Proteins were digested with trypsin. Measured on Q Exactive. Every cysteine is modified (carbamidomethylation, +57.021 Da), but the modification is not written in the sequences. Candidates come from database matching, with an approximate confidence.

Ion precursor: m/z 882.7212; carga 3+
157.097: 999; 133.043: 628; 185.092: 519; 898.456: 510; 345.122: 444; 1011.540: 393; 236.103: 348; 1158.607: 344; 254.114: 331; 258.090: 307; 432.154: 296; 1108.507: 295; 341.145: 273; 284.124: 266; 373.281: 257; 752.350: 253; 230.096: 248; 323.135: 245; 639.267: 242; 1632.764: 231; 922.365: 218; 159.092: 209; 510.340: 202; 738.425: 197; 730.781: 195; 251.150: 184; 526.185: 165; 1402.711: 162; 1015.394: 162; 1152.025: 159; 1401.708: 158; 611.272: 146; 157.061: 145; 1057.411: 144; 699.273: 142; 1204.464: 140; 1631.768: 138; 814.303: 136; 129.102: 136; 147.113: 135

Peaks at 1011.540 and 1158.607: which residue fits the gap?
Gap 147.067: phenylalanine (F), residue mass 147.068.

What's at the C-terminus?
Lysine, K.

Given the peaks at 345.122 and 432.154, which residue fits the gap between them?
The distance between the peaks is 87.032, which fits the residue mass of serine (S), 87.032.

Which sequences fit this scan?
1. SPCSPDAYHDDGWFICNNHLIK	near certain

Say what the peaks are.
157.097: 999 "a2"; 133.043: 628 "Imm-C(cam)"; 185.092: 519 "b2"; 898.456: 510 "y7"; 345.122: 444 "b3"; 1011.540: 393 "y8"; 236.103: 348 "?"; 1158.607: 344 "y9"; 254.114: 331 "?"; 258.090: 307 "internal PC"; 432.154: 296 "b4"; 1108.507: 295 "?"; 341.145: 273 "?"; 284.124: 266 "internal PDA"; 373.281: 257 "y3"; 752.350: 253 "?"; 230.096: 248 "internal PC-CO"; 323.135: 245 "?"; 639.267: 242 "?"; 1632.764: 231 "y13 13C"; 922.365: 218 "?"; 159.092: 209 "Imm-W"; 510.340: 202 "y4"; 738.425: 197 "y6"; 730.781: 195 "?"; 251.150: 184 "internal HL"; 526.185: 165 "internal CNNH"; 1402.711: 162 "y11 13C"; 1015.394: 162 "b9"; 1152.025: 159 "?"; 1401.708: 158 "y11"; 611.272: 146 "?"; 157.061: 145 "?"; 1057.411: 144 "?"; 699.273: 142 "internal PDAYHD"; 1204.464: 140 "?"; 1631.768: 138 "y13"; 814.303: 136 "?"; 129.102: 136 "y1-H2O"; 147.113: 135 "y1"

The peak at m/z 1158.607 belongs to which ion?
Ion y9 is the peak at m/z 1158.607: the last 9 residues (FICNNHLIK), charge 1+.

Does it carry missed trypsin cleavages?
Zero.